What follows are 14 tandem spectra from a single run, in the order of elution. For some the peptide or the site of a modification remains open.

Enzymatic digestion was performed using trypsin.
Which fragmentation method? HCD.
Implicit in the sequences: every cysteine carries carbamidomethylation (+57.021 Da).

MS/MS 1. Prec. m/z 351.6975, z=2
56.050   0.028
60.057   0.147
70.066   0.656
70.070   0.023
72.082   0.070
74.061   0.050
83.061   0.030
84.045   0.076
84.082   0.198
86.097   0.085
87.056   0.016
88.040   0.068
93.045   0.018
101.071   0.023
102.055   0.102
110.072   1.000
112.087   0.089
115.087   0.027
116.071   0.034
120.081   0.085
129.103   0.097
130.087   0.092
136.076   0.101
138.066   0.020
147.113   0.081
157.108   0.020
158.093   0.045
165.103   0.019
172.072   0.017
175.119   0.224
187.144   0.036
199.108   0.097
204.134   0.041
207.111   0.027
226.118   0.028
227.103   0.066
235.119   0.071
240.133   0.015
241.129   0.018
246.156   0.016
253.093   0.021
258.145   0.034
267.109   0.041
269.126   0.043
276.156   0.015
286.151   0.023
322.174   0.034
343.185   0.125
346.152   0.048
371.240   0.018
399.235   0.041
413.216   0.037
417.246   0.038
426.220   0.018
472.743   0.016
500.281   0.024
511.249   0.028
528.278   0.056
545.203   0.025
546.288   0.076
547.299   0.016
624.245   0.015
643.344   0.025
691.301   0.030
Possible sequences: no reliable match
Precursor neutral mass: 701.380 Da

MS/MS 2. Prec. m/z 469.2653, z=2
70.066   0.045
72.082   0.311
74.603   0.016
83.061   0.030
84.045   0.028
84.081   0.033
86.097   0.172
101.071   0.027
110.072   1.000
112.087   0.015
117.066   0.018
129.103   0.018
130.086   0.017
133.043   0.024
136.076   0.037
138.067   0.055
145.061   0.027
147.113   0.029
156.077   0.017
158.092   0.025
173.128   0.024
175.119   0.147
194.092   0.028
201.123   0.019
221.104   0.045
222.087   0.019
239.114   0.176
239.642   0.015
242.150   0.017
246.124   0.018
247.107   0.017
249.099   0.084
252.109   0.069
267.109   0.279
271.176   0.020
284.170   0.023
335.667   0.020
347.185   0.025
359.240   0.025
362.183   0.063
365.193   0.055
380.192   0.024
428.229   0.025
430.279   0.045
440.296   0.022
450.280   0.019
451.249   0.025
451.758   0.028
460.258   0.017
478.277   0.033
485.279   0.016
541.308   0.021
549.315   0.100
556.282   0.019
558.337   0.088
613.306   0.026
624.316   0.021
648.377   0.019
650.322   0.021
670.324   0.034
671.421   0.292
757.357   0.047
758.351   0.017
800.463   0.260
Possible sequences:
#1 HELQAAIR | firm, 99%
Formula: C40H68N14O12; Precursor error: +2.1 ppm; Precursor neutral mass: 936.516 Da; Order not shown by the fragments: none
Interpreted peaks: 84.045 is immonium E-H2O | 86.097 is immonium L/I | 101.071 is immonium Q | 110.072 is immonium H | 112.087 is immonium R-NH3 | 158.092 is y1-NH3 | 175.119 is y1 | 239.114 is a2 | 242.150 is internal LQ | 249.099 is b2-H2O | 267.109 is b2 | 271.176 is y2-NH3 | 359.240 is y3 | 362.183 is b3-H2O | 380.192 is b3 | 430.279 is y4 | 460.258 is p-H2O^2 | 541.308 is y5-NH3 | 558.337 is y5 | 650.322 is b6 | 671.421 is y6 | 800.463 is y7
Further peaks fit a co-eluting peptide: HNLIAVSGGGASGHK/3 at m/z 468.92, with 147.113 is y1 | 252.109 is b2 | 284.170 is y2 | 365.193 is b3 | 428.229 is y4 | 478.277 is b4 | 549.315 is b5 | 556.282 is y6 | 613.306 is y7 | 670.324 is y8 | 757.357 is y9

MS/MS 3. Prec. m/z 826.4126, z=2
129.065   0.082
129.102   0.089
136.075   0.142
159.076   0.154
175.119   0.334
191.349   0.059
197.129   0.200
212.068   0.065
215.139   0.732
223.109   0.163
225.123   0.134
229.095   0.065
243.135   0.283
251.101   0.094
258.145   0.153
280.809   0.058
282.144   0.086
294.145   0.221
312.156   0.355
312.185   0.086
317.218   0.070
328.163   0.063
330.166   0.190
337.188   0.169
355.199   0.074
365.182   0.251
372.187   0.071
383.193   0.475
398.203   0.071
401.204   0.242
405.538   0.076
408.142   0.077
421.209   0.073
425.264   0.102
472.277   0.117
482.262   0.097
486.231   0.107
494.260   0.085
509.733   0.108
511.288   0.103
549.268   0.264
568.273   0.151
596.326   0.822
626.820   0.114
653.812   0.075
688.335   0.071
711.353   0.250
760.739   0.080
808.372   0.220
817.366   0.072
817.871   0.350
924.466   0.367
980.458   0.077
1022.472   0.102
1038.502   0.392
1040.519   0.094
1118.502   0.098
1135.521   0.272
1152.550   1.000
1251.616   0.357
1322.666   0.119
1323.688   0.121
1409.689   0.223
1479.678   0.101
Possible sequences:
#1 EISAVNNVNDGNLHR | firm, 99%
Formula: C67H110N24O25; Precursor error: +2.0 ppm; Precursor neutral mass: 1650.811 Da; Order not shown by the fragments: E1-I2, V8-N9, G11-N12, L13-H14
Interpreted peaks: 159.076 is internal SA | 175.119 is y1 | 215.139 is a2 | 225.123 is b2-H2O | 229.095 is internal NN | 243.135 is b2 | 258.145 is internal SAV | 312.156 is b3-H2O | 328.163 is internal VNN | 330.166 is b3 | 372.187 is internal SAVN | 383.193 is b4-H2O | 401.204 is b4 | 425.264 is y3 | 482.262 is b5-H2O | 596.326 is y5 | 711.353 is y6 | 808.372 is y7-NH3 | 924.466 is y8 | 1038.502 is y9 | 1135.521 is y10-NH3 | 1152.550 is y10 | 1251.616 is y11 | 1322.666 is y12 | 1409.689 is y13

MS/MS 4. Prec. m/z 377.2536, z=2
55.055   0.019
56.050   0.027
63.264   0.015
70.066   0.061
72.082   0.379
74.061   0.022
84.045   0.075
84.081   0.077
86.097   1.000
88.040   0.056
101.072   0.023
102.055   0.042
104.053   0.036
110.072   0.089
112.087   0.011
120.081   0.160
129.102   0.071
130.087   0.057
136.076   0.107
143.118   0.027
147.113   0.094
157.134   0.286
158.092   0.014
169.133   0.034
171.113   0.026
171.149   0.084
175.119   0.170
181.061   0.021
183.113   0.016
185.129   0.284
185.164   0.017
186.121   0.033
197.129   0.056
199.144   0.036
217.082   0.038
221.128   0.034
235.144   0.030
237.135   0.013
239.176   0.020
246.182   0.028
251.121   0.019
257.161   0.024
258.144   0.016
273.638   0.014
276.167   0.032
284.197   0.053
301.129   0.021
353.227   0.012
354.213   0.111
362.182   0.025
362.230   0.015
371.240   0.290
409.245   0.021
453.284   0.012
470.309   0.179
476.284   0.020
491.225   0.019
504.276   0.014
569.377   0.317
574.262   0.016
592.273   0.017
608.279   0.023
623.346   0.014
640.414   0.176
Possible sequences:
#1 LAVVPVR | fair, 80%
#2 another sequence or form | speculative, 20%
Precursor neutral mass: 752.493 Da
Interpreted peaks: 70.066 is immonium P | 72.082 is immonium V | 86.097 is immonium L/I | 112.087 is immonium R-NH3 | 143.118 is internal AV-CO | 157.134 is a2 | 158.092 is y1-NH3 | 169.133 is internal VP-CO | 171.113 is internal AV | 171.149 is internal VV-CO | 175.119 is y1 | 185.129 is b2 | 197.129 is internal VP | 199.144 is internal VV | 257.161 is y2-NH3 | 284.197 is b3 | 353.227 is y3-H2O | 354.213 is y3-NH3 | 371.240 is y3 | 453.284 is y4-NH3 | 470.309 is y4 | 569.377 is y5 | 640.414 is y6

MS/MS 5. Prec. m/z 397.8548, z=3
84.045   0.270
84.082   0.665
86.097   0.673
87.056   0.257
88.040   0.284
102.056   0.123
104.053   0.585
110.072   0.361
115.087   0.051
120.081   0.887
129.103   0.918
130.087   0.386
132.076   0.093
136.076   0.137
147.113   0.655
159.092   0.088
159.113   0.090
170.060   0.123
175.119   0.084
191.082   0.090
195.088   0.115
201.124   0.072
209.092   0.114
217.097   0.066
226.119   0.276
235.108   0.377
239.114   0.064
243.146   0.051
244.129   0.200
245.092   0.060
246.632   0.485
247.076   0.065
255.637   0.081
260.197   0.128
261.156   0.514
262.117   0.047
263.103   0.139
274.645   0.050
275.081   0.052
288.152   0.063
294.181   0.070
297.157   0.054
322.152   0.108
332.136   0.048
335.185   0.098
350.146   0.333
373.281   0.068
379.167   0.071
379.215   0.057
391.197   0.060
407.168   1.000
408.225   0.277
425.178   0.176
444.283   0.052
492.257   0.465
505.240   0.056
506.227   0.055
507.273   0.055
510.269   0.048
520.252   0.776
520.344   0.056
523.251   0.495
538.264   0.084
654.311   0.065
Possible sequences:
#1 ETHGLMDFNK | firm, 99%
Formula: C51H78N14O17S; Precursor error: +3.0 ppm; Precursor neutral mass: 1190.543 Da; Order not shown by the fragments: E1-G4
Interpreted peaks: 84.045 is immonium E-H2O | 84.082 is immonium K-NH3 | 86.097 is immonium L/I | 87.056 is immonium N | 88.040 is immonium D | 102.056 is a1 | 104.053 is immonium M | 110.072 is immonium H | 120.081 is immonium F | 129.103 is y1-H2O | 130.087 is y1-NH3 | 147.113 is y1 | 195.088 is internal HG | 235.108 is internal DF-CO | 239.114 is internal TH | 243.146 is y2-H2O | 244.129 is y2-NH3 | 247.076 is internal MD | 261.156 is y2 | 262.117 is internal FN | 263.103 is internal DF | 350.146 is b3-H2O | 391.197 is y3-NH3 | 407.168 is b4-H2O | 408.225 is y3 | 425.178 is b4 | 505.240 is y4-H2O | 506.227 is y4-NH3 | 510.269 is a5 | 520.252 is b5-H2O | 523.251 is y4 | 538.264 is b5

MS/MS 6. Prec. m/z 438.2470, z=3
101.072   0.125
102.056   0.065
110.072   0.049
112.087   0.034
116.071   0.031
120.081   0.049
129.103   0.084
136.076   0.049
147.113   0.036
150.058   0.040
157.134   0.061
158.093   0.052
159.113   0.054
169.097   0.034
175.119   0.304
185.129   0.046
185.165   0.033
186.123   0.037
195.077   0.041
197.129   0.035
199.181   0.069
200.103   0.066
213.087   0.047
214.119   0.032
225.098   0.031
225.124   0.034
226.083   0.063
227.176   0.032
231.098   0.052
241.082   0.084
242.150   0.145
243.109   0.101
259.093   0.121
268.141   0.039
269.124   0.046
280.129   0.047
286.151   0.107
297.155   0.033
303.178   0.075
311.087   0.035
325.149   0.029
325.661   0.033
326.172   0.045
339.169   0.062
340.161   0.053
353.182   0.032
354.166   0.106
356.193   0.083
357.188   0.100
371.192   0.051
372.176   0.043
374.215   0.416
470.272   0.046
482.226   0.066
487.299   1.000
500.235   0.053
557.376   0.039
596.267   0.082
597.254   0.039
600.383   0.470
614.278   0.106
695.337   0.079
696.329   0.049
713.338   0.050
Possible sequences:
#1 EELQNVIIAQR | firm, 99%
Formula: C56H97N17O19; Precursor error: +3.4 ppm; Precursor neutral mass: 1311.719 Da; Order not shown by the fragments: none
Interpreted peaks: 101.072 is immonium Q | 102.056 is a1 | 112.087 is immonium R-NH3 | 157.134 is internal IA-CO | 158.093 is y1-NH3 | 175.119 is y1 | 185.129 is internal IA | 186.123 is internal NV-CO | 199.181 is internal II-CO | 200.103 is internal AQ | 214.119 is internal NV | 227.176 is internal II | 231.098 is a2 | 241.082 is b2-H2O | 242.150 is internal LQ | 243.109 is internal QN | 259.093 is b2 | 286.151 is y2-NH3 | 303.178 is y2 | 353.182 is internal ELQ-H2O | 354.166 is b3-H2O | 356.193 is internal LQN | 357.188 is y3-NH3 | 371.192 is internal ELQ | 372.176 is b3 | 374.215 is y3 | 470.272 is y4-NH3 | 482.226 is b4-H2O | 487.299 is y4 | 500.235 is b4 | 596.267 is b5-H2O | 597.254 is b5-NH3 | 600.383 is y5 | 614.278 is b5 | 695.337 is b6-H2O

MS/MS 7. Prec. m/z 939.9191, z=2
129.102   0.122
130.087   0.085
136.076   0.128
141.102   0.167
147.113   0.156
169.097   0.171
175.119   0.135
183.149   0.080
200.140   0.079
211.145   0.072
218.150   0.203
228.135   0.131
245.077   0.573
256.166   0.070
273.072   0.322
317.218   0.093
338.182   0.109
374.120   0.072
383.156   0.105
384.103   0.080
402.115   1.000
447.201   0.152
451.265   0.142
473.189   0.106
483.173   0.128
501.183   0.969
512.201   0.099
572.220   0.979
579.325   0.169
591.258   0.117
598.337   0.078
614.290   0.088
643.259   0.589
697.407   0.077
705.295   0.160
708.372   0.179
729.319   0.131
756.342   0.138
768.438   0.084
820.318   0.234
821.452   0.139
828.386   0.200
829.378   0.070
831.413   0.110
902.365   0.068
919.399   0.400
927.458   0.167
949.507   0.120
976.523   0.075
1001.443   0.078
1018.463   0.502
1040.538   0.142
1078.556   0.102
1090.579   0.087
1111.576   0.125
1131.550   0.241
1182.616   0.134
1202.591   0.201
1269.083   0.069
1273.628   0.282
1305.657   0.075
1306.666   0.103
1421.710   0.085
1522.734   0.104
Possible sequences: no confident match
Precursor neutral mass: 1877.824 Da

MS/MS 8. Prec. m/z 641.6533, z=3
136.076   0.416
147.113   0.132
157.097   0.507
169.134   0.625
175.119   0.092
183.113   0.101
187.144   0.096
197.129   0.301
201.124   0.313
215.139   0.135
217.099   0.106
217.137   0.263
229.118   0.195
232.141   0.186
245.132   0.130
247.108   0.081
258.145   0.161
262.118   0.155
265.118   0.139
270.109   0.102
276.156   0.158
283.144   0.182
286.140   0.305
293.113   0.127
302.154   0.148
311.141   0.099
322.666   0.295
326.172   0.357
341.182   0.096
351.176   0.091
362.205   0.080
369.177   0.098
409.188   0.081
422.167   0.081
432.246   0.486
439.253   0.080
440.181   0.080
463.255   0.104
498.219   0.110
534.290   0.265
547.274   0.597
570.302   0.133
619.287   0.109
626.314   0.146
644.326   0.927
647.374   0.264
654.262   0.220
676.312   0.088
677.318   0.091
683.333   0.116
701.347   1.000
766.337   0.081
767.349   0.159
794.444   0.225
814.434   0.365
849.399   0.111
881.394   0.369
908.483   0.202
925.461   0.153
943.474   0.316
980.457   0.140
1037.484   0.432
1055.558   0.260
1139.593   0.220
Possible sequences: unknown
Precursor neutral mass: 1921.938 Da

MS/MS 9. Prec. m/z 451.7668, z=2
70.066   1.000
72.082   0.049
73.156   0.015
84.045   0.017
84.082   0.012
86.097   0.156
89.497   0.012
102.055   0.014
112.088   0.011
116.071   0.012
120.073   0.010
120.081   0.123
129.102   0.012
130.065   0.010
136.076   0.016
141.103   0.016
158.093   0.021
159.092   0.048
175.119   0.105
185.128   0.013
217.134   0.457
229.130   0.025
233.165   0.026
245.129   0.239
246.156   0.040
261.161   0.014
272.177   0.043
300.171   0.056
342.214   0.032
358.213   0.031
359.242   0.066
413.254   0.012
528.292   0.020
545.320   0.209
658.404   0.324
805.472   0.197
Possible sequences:
#1 PFLWLAR | good, 90%
Formula: C46H67N11O8; Precursor error: +1.8 ppm; Precursor neutral mass: 901.519 Da; Order not shown by the fragments: none
Interpreted peaks: 70.066 is immonium P | 86.097 is immonium L/I | 112.088 is immonium R-NH3 | 120.081 is immonium F | 158.093 is y1-NH3 | 159.092 is immonium W | 175.119 is y1 | 185.128 is internal LA | 217.134 is a2 | 229.130 is y2-NH3 | 233.165 is internal FL-CO | 245.129 is b2 | 246.156 is y2 | 261.161 is internal FL | 272.177 is internal LW-CO | 300.171 is internal LW | 342.214 is y3-NH3 | 358.213 is b3 | 359.242 is y3 | 413.254 is internal LWL | 528.292 is y4-NH3 | 545.320 is y4 | 658.404 is y5 | 805.472 is y6

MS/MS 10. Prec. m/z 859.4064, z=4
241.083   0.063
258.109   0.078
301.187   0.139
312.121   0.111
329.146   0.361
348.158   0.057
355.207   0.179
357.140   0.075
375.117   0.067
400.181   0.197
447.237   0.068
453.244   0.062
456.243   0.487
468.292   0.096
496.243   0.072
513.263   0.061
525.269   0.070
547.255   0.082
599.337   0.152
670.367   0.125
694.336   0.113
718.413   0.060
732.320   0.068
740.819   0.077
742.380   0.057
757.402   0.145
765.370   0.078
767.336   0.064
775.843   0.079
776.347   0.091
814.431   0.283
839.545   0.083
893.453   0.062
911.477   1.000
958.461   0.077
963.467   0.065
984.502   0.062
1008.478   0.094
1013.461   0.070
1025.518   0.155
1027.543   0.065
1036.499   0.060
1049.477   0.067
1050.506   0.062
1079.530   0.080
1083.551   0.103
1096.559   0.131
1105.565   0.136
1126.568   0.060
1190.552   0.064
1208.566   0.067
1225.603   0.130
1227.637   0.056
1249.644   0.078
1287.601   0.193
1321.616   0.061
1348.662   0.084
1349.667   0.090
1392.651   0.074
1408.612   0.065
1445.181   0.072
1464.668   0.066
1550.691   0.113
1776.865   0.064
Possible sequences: unassigned
Precursor neutral mass: 3433.596 Da

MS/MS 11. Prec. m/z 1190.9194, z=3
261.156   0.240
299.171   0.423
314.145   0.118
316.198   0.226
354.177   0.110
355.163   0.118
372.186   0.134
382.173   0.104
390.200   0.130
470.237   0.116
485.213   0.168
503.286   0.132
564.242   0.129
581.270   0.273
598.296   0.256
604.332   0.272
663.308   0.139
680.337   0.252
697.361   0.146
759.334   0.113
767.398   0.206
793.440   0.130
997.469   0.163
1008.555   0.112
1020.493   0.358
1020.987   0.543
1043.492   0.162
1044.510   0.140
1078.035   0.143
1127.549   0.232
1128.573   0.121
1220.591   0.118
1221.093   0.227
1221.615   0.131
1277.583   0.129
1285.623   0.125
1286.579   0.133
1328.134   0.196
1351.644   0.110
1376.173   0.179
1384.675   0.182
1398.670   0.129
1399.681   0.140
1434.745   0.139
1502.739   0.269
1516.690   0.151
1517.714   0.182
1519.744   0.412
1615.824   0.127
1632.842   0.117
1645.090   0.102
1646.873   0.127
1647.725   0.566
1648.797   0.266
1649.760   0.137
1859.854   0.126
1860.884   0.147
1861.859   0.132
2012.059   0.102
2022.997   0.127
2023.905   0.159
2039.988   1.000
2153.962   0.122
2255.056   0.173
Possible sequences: unidentified
Precursor neutral mass: 3569.736 Da

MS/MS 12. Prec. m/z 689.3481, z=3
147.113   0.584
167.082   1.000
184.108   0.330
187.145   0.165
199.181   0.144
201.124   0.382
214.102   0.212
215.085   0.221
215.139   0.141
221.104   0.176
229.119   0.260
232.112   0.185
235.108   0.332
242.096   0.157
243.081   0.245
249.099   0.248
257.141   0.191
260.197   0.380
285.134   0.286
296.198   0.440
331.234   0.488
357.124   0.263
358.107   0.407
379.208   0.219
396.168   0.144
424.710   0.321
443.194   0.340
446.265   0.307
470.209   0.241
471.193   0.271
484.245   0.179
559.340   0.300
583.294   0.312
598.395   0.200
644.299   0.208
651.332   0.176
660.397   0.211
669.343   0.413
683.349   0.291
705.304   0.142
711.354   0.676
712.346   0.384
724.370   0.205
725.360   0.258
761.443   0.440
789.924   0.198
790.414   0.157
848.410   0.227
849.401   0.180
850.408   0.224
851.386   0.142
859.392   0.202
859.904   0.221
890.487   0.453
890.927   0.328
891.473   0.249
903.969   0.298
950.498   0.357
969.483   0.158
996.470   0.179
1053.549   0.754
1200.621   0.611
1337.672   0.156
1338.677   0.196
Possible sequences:
#1 QMDLLQHFYETTLDALK | firm, 99%
Formula: C93H144N22O29S; Precursor error: +1.7 ppm; Precursor neutral mass: 2065.022 Da; Order not shown by the fragments: D3-L4, L5-Q6
Interpreted peaks: 147.113 is y1 | 187.145 is internal TL-CO | 201.124 is internal DL-CO | 215.139 is internal TL | 229.119 is internal DL | 232.112 is a2 | 242.096 is b2-H2O | 243.081 is b2-NH3 | 257.141 is internal HF-CO | 260.197 is y2 | 285.134 is internal HF | 331.234 is y3 | 357.124 is b3-H2O | 358.107 is b3-NH3 | 379.208 is internal LQH | 424.710 is b7-H2O^2 | 446.265 is y4 | 470.209 is b4-H2O | 471.193 is b4-NH3 | 559.340 is y5 | 583.294 is b5-H2O | 644.299 is b10-H2O^2 | 660.397 is y6 | 669.343 is y11^2 | 683.349 is p-H2O^3 | 711.354 is b6-H2O | 712.346 is b6-NH3 | 724.370 is y12-H2O^2 | 761.443 is y7 | 789.924 is y13^2 | 848.410 is b7-H2O | 849.401 is b7-NH3 | 859.392 is b14-H2O^2 | 859.904 is b14-NH3^2 | 890.487 is y8 | 903.969 is y15^2 | 969.483 is y16^2 | 996.470 is b8-NH3 | 1053.549 is y9 | 1200.621 is y10 | 1337.672 is y11 | 1338.677 is y11 13C

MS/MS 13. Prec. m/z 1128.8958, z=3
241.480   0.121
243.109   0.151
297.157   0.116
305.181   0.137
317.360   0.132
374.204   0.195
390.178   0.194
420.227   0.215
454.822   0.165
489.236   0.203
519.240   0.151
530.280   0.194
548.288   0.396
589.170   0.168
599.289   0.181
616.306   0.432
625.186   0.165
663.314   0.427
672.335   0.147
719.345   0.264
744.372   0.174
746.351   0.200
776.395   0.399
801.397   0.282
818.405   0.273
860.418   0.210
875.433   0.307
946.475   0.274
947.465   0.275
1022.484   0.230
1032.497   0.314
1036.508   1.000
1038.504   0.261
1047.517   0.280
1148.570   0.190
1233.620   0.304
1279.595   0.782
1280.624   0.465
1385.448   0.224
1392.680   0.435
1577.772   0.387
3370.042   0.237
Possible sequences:
#1 VSIEQNFQPLYNQFVNAIENPYLDQCIK | good, 90%
Formula: C153H230N38O47S; Precursor error: +4.7 ppm; Precursor neutral mass: 3383.666 Da; Order not shown by the fragments: V1-F7, P9-V15, N16-A17, E19-N20, P21-Y22, C26-K28
Interpreted peaks: 374.204 is internal PLY | 390.178 is internal QNF | 420.227 is y3 | 489.236 is internal PYLD | 548.288 is y4 | 616.306 is internal PLYNQ | 663.314 is y5 | 776.395 is y6 | 818.405 is b7 | 946.475 is b8 | 1036.508 is y8 | 1279.595 is y10 | 1392.680 is y11 | 1577.772 is y13

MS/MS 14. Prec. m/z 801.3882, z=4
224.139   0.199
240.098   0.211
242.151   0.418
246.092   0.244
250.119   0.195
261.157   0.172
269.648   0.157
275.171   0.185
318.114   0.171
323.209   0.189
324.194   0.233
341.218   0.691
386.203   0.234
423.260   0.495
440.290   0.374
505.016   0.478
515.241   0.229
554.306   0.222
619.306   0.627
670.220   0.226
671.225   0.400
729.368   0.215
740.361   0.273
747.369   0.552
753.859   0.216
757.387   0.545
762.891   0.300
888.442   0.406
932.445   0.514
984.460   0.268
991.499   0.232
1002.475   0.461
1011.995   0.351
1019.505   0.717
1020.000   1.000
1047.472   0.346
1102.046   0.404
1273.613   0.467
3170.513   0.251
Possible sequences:
#1 QLVVMGEMNYGENTIHININGQQSQEQK | good, 90%
Formula: C134H216N40O47S2; Precursor error: +1.7 ppm; Precursor neutral mass: 3201.524 Da; Order not shown by the fragments: Q1-L2, M5-E7, G11-I17, N18-N20, G21-Q22, S24-E26, Q27-K28
Interpreted peaks: 224.139 is b2-H2O | 242.151 is b2 | 246.092 is internal MN | 275.171 is y2 | 318.114 is internal MGE | 323.209 is b3-H2O | 324.194 is b3-NH3 | 341.218 is b3 | 386.203 is y3-H2O | 423.260 is b4-NH3 | 440.290 is b4 | 515.241 is y4-NH3 | 554.306 is b5-NH3 | 619.306 is y5 | 740.361 is b7-NH3 | 747.369 is y6 | 753.859 is y13-NH3^2 | 757.387 is b7 | 888.442 is b8 | 932.445 is y8 | 984.460 is b9-H2O | 1002.475 is b9 | 1019.505 is y18^2 | 1020.000 is y18^2 13C | 1273.613 is y11